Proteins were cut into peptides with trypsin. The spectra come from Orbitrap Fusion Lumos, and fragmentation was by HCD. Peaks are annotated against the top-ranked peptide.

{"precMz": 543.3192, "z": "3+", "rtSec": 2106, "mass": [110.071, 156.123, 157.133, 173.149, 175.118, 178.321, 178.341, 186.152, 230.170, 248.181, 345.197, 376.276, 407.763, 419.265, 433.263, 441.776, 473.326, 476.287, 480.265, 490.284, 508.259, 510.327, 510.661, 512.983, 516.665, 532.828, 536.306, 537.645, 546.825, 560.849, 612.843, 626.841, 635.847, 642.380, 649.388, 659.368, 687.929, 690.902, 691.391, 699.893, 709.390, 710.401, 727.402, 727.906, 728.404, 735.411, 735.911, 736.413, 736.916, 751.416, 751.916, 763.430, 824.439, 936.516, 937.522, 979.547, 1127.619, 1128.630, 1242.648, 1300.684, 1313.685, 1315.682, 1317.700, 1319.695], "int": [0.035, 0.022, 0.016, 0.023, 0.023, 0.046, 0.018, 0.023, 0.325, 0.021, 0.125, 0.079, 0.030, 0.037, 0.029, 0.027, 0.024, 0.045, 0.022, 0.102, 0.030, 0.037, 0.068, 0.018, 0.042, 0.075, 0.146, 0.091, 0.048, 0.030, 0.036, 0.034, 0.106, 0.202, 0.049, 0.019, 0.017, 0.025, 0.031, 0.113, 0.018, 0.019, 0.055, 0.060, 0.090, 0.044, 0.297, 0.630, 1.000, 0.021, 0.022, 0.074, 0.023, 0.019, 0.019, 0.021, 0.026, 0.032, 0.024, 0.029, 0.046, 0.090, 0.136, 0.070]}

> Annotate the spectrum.
230.17 (intact tag) | 345.20 (b1+) | 376.28 (y1+) | 433.26 (b3++) | 480.27 (a2+) | 490.28 (b4++) | 508.26 (b2+) | 536.31 (y2+) | 537.65 (parent-NH3+++) | 546.83 (b5++) | 560.85 (y5++) | 626.84 (b6++) | 642.38 (y6++) | 649.39 (y3+) | 763.43 (y4+)

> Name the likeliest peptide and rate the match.
[+229.1629]-DYK[+229.1629]NIC[+57.0215]K[+229.1629] 0.99

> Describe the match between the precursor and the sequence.
Error -0.9 ppm vs. calculated m/z 543.3197.